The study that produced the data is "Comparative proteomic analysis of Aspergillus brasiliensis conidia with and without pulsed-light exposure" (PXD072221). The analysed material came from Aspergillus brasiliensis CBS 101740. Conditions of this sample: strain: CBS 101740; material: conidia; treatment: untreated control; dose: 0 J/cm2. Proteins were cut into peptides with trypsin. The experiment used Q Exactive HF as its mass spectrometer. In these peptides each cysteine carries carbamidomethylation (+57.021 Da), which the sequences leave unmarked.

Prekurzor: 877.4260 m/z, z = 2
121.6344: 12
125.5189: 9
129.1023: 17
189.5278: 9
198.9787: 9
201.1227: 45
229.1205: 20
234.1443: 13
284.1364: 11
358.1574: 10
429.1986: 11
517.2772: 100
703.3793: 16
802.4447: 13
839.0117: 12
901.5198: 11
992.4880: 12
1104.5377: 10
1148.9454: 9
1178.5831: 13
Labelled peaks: {"y2 +SK": 234.1443, "y4 +PW": 517.2772, "y6 +SV": 703.3793, "y7 +V": 802.4447, "y8 +V": 901.5198, "b2 +DL": 229.1205, "b3 +E": 358.1574, "b4 +A": 429.1986, "y1-H2O": 129.1023, "a2": 201.1227}
Candidates: {"DLEAM[Oxidation]NYVVSVPWSK": "99%"}
Chemical formula: C79H120N18O25S; Theoretical neutral mass: 1752.8393 Da; Precursor error: -1.0 ppm; Bonds covered: 8 of 14; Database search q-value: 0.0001; Source protein: Oxidoreductase molybdopterin-binding domain-containing protein (ASPBRDRAFT_173972, A0A1L9UNY7); Species: Aspergillus brasiliensis